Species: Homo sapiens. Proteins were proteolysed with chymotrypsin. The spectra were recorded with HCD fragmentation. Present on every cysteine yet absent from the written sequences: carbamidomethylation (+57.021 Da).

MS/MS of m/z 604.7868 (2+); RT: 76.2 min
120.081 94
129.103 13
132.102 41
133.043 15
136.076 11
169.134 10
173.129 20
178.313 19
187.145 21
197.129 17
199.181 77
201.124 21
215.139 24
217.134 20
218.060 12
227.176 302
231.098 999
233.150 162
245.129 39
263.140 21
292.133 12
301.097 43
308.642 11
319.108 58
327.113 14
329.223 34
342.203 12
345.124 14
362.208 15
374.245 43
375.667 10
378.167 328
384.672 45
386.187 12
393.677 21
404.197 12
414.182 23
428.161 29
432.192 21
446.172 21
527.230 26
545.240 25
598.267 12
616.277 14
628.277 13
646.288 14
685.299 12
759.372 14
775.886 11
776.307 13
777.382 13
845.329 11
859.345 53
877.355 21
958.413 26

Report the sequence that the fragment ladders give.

Neutral precursor mass: 1207.559 Da, from m/z 604.7868 at charge 2+.

The y series is read from the C-terminus and starts from water plus a proton (19.018):
y1 132.102: +113.084 = L/I
y2 233.150: +101.048 = T
y 777.382: +544.232 = unidentified residues
Between the last y ion and the whole peptide (MH+): 431.18 = unidentified residues

b-ion ladder, read starting at the N-terminus, from a single proton (1.007):
b2 218.060: +217.053 = a gap consistent with C(+57.02) + G
b3 319.108: +101.048 = T
b4 432.192: +113.084 = L/I
b6 616.277: +184.085 = a gap consistent with P + S
b7 776.307: +160.030 = C(+57.02)
b8 877.355: +101.048 = T
From the last b ion to the whole peptide (MH+ - H2O): 313.20 = unidentified residues

Between the cleavages of b 877.355 and y 233.150, by the precursor mass: 99.07 = V

Together the steps give (217.053 Da)TL(184.085 Da)CTVTL, with each open stretch written as its mass. Any L could be I.

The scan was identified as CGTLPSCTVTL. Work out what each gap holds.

Gap 217.053 -> C[+57.0215]G (217.052)
Gap 184.085 -> PS (184.085)
Total: 1207.558 Da calculated, 1207.559 Da from the precursor.

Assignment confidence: firm, 99%
Annotated peaks: 132.102 y1 | 233.150 y2 | 777.382 y7 | 218.060 b2 | 319.108 b3 | 432.192 b4 | 616.277 b6 | 776.307 b7 | 877.355 b8 | 215.139 y2-H2O | 759.372 y7-H2O | 301.097 b3-H2O | 414.182 b4-H2O | 598.267 b6-H2O | 859.345 b8-H2O | 958.413 b9-H2O | 133.043 a1 | 404.197 a4